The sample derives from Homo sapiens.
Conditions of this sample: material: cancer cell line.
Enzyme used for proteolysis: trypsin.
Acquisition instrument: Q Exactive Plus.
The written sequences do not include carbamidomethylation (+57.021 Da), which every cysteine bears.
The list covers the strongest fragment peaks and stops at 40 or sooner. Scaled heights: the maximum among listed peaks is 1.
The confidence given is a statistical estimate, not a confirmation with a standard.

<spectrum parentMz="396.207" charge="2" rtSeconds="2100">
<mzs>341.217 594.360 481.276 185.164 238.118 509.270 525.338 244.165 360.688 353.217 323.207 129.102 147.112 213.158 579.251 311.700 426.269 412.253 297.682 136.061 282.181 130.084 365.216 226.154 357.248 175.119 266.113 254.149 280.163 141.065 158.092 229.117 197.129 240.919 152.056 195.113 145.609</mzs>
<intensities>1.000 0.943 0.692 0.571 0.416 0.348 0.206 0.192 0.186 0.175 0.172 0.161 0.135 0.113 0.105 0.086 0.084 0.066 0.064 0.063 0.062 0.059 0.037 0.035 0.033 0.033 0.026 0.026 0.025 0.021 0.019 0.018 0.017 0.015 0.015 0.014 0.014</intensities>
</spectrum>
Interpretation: VLS[Phospho]APPK
Confidence: confident
Could also be: none in contention
Calculated monoisotopic mass: 790.3990 Da
Explained intensity: 73%
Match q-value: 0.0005
Species: Homo sapiens
Observed mass: 790.399 Da
Marked peaks: {"129.102": "y1-18", "130.084": "y1-17", "147.112": "y1", "185.164": "a2", "195.113": "internal-PP", "213.158": "b2", "226.154": "y2-18", "244.165": "y2", "282.181": "b3-98", "297.682": "y6-98(2+)", "323.207": "y3-18", "341.217": "y3", "353.217": "b4-98", "412.253": "y4", "481.276": "y5-98", "579.251": "y5", "594.360": "y6-98"}